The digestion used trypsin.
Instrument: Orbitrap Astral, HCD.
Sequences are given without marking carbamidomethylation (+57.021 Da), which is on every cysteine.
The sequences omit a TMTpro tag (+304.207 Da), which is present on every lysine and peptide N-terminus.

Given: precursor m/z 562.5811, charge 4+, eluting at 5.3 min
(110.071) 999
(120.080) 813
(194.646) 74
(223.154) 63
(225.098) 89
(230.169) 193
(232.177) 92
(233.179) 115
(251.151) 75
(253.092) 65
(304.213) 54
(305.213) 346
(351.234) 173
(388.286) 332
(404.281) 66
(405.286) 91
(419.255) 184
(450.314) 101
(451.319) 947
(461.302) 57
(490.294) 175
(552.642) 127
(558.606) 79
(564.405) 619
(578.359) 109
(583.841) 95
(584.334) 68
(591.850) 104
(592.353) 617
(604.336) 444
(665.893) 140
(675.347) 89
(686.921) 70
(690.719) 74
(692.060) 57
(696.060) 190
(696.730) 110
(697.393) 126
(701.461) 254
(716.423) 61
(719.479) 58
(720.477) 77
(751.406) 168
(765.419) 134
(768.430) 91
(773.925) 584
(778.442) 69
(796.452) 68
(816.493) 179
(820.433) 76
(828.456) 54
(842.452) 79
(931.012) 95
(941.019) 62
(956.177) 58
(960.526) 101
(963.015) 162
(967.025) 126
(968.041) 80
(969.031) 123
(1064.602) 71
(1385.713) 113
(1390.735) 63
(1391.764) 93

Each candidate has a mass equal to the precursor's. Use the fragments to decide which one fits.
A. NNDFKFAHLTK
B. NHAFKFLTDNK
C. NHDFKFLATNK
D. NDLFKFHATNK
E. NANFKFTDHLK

E, i.e. NANFKFTDHLK. Matched b and y fragment ions: 2 for A, 2 for B, 2 for C, 2 for D and 15 for E.

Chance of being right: 99%
Labelled peaks: Imm-H at 110.071; Imm-F at 120.080; int HL-CO at 223.154; int DH-CO at 225.098; int HL at 251.151; int DH at 253.092; whole tag at 305.213; y3^2 at 351.234; b1 at 419.255; y1 at 451.319; b2 at 490.294; y2 at 564.405; b5-NH3^2 at 583.841; b5^2 at 592.353; b3 at 604.336; b6^2 at 665.893; y3 at 701.461; b7^2 at 716.423; b4 at 751.406; b8-NH3^2 at 765.419; b8^2 at 773.925; int KFTD at 796.452; y4 at 816.493; b9^2 at 842.452; y6 at 1064.602